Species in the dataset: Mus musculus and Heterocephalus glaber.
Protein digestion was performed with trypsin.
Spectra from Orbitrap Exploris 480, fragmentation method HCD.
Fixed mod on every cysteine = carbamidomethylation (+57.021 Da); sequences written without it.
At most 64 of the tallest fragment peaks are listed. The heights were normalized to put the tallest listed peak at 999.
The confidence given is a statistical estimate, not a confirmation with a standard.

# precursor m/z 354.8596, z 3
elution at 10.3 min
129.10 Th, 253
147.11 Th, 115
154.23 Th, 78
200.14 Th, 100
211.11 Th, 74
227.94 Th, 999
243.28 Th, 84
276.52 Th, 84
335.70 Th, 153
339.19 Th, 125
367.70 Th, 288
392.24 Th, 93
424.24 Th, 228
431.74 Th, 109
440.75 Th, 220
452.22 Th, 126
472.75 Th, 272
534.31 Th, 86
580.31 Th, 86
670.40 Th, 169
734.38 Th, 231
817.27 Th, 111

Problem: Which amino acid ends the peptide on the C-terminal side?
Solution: Lysine (K)

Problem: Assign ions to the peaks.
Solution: 147.11 (y1 +K), 452.22 (y4 +GTM(ox)), 580.31 (y5 +K), 339.19 (y6^2+ +P), 734.38 (y7 +G), 367.70 (y7^2+), 424.24 (y8^2+ +L), 129.10 (y1-18), 335.70 (y7-64^2+), 392.24 (y8-64^2+), 472.75 (y9-17^2+)

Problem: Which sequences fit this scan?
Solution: TNLGPKGTM(ox)K - 99%

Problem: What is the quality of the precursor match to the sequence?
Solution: The calculated m/z equals 354.8586; accordingly, the error equals +2.9 ppm.

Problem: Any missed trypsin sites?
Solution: No cut occurred after K6, so the count is 1.